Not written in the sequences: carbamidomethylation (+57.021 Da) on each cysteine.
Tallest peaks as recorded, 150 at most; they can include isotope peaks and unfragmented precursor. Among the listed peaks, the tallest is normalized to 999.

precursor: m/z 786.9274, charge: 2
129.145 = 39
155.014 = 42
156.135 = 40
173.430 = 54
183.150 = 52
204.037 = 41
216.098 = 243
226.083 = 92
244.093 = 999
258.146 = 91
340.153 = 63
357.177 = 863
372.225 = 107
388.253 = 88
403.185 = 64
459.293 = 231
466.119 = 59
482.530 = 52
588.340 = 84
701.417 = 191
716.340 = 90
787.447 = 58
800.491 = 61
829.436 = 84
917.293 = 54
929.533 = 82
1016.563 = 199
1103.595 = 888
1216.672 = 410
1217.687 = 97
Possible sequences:
- NELLSSEVIEALQK - 0.99
Modified residues: none | Molecular formula: C68H117N17O25 | Calculated mass: 1571.8407 Da | Explained intensity: 84% | Backbone bonds with an ion: 10 of 13 | Protein's organism: Trichoplusia ni | Residues the ladder does not order: N1-E2, L12-K14
Peak annotations: 244.093 b2, 1103.595 y10, 357.177 b3, 1216.672 y11, 216.098 a2, 459.293 y4, 1016.563 y9, 701.417 y6, 226.083 b2-H2O, 258.146 y2-NH3, 388.253 y3, 588.340 y5, 929.533 y8, 403.185 internal SSEV, 340.153 b3-NH3, 800.491 y7

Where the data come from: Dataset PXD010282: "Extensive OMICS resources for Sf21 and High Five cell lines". The study covers Spodoptera frugiperda and Trichoplusia ni. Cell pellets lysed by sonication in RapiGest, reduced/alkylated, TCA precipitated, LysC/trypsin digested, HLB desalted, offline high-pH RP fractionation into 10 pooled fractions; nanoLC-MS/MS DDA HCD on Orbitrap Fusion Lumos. The sample: strain: High Five; material: cells; extract: tryptic peptides, high pH reversed-phase prefractionated; method: MaxQuant Andromeda peak list, HCD FTMS. Digestion of the proteins employed trypsin. The software merged each recognised isotope cluster into one peak at charge 1.